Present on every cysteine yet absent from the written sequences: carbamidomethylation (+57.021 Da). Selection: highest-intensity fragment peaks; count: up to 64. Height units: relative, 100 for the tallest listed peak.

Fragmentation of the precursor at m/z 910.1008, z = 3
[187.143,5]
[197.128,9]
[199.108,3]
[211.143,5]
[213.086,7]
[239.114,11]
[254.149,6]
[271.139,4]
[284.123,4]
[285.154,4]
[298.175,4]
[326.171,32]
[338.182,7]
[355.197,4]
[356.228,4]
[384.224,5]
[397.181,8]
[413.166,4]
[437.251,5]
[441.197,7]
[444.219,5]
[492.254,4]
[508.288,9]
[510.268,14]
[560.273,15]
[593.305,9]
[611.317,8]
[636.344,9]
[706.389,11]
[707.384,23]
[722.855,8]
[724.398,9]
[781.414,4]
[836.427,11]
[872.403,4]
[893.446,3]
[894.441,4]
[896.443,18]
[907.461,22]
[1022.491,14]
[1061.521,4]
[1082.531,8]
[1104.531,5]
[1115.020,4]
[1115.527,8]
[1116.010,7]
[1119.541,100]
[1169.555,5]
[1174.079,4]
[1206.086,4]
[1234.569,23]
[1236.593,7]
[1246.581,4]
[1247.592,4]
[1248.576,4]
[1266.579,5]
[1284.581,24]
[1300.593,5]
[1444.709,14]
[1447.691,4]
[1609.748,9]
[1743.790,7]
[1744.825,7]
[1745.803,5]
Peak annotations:
| m/z | ion |
|---|---|
| 338.182 | y2 +YR |
| 437.251 | y3 +V |
| 508.288 | y4 +A |
| 636.344 | y5 +Q |
| 707.384 | y6 +A |
| 836.427 | y7 +E |
| 907.461 | y8 +A |
| 1022.491 | y9 +D |
| 1119.541 | y10 +P |
| 560.273 | y10++ |
| 1234.569 | y11 +D |
| 1444.709 | y13 +PL |
| 722.855 | y13++ |
| 239.114 | b2 +TH |
| 397.181 | b4 +SA |
| 510.268 | b5 +I |
| 611.317 | b6 +T |
| 724.398 | b7 +L |
| 781.414 | b8 +G |
| 896.443 | b9 +D |
| 1082.531 | b10 +W |
| 1169.555 | b11 +S |
| 1284.581 | b12 +D |
| 1609.748 | b15 +PLD |
| 1236.593 | y23-H2O++ |
| 492.254 | b5-H2O |
| 593.305 | b6-H2O |
| 706.389 | b7-H2O |
| 1266.579 | b12-H2O |
| 211.143 | int(PL) |
| 213.086 | int(DP) |
| 271.139 | int(AQA) |
| 284.123 | int(PDA) |
| 326.171 | int(DPL) |
| 413.166 | int(PDAE) |
| 441.197 | int(DPLD) |
Candidate peptides: {"THSAITLGDWSDPLDPDAEAQAVYR": "near certain, 99%"}
Theoretical neutral mass: 2727.2776 Da; Precursor mass error: +1.1 ppm; Cleavages seen: 20 of 24; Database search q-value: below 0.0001; Stretches of unproven order: T1-H2, S3-A4, P13-L14, Y24-R25

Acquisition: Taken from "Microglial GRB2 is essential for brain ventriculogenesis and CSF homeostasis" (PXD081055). Organism(s): Mus musculus. Peptides were generated by digestion with trypsin. Instrument: Q Exactive Plus, HCD.